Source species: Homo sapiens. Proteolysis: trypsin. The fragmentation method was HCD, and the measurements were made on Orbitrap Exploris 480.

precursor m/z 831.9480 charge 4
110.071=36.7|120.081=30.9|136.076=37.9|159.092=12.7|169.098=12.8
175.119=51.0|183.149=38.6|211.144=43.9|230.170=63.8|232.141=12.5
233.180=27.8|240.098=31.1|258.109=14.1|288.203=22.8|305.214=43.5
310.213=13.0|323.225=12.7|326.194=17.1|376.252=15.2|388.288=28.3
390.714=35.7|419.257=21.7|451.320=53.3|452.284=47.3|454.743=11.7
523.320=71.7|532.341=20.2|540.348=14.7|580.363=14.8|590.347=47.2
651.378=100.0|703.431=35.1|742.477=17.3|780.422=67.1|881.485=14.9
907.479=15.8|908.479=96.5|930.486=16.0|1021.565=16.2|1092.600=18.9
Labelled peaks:
  451.320 y1 +K(tmtpro)
  580.363 y2 +E
  452.284 b1 +(tmtpro)-F
  523.320 b2 +A
  651.378 b3 +Q
  780.422 b4 +E
  908.479 b5 +Q
  1021.565 b6 +I
  1092.600 b7 +A
  310.213 int(PLV)
  120.081 immonium F
  305.214 intact tag
Candidates, best first:
#1 (tmtpro)-FAQEQIAPLVSTMDENSK(tmtpro)M(ox)EK(tmtpro) (low, 45%)
#2 (tmtpro)-FAQEQIAPLVSTM(ox)DENSK(tmtpro)MEK(tmtpro) (low, 45%)
Source protein: Short/branched chain specific acyl-CoA dehydrogenase, mitochondrial (ACADSB, P45954)
Location: 71-91
Neutral mass: 3323.763 Da